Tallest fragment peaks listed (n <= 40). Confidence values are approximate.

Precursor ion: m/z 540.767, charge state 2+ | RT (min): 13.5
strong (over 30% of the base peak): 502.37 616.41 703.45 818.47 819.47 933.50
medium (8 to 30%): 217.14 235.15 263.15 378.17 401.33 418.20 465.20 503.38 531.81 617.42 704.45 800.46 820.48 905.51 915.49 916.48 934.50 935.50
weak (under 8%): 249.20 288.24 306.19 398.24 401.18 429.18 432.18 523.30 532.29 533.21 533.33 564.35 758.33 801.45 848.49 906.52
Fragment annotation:
- y2, 288.24
- y3, 401.33
- y4, 502.37
- y5, 616.41
- y6, 703.45
- y7, 818.47
- y8, 933.50
- b2, 263.15
- b3, 378.17
- b4, 465.20
- y7-18, 800.46
- y8-18, 915.49
- y8-17, 916.48
- a2, 235.15
- precursor-18(2+), 531.81
- y4 isotope, 503.38
- y5 isotope, 617.42
- y6 isotope, 704.45
- y7 isotope, 819.47
- y8 isotope, 934.50
Rank 1: FDDSNTLIR
Assignment confidence: 0.99
Modifications: none
Chemical formula: C46H73N13O17
Share of listed intensity explained: 78%
Bond coverage: 7 of 8
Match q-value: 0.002
Peptide ends: one end was not made by the enzyme
Order not fixed by the main ion series: I8-R9

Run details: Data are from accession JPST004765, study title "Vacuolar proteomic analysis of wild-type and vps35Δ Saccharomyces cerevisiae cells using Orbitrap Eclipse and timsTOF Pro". The sample under study is from Saccharomyces cerevisiae. Digestion: trypsin. Fragment m/z values are accurate only to about 0.5.